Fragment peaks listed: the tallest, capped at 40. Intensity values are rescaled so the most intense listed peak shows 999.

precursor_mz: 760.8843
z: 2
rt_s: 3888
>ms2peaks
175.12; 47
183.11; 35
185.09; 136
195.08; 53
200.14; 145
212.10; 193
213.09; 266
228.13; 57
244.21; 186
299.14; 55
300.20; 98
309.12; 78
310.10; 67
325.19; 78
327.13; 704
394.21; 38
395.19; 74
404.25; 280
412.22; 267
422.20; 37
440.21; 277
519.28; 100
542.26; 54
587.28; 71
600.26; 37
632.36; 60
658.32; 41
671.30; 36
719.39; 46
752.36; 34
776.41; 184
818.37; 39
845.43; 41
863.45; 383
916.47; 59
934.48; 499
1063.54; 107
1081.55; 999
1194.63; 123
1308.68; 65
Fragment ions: 404.25 = y4 | 519.28 = y5 | 632.36 = y6 | 719.39 = y7 | 776.41 = y8 | 863.45 = y9 | 934.48 = y10 | 1081.55 = y11 | 1194.63 = y12 | 1308.68 = y13 | 213.09 = b2 | 327.13 = b3 | 440.21 = b4 | 587.28 = b5 | 658.32 = b6 | 845.43 = y9-H2O | 916.47 = y10-H2O | 1063.54 = y11-H2O | 195.08 = b2-H2O | 309.12 = b3-H2O | 310.10 = b3-NH3 | 422.20 = b4-H2O | 185.09 = a2 | 299.14 = a3 | 412.22 = a4 | 200.14 = int NI-CO | 212.10 = int PN | 228.13 = int NI | 325.19 = int PNI
Top hit: DPNIFASGSLDGTVK (almost certain, 99%)
Modified residues: none | Chemical formula: C66H105N17O24 | Calculated mass: 1519.7518 Da | Precursor error: +1.5 ppm | Intensity explained: 89% | Backbone bonds with an ion: 10 of 14 | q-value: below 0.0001 | Protein match: Coatomer subunit beta' (EHI_004590, A0A8U0WQ02) | Residues: 153-167 | Protein's organism: Entamoeba histolytica | Neutral mass: 1519.754 Da

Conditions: Sample origin: Entamoeba histolytica HM-1:IMSS. Conditions of this sample: strain: HM-1:IMSS; material: trophozoites; genotype: HA-EhRacM overexpression; treatment: DSP crosslinking; medium: BIS medium; extract: anti-HA co-immunoprecipitation eluate. Protein cleavage by trypsin. Instrument of acquisition: Orbitrap Fusion Lumos.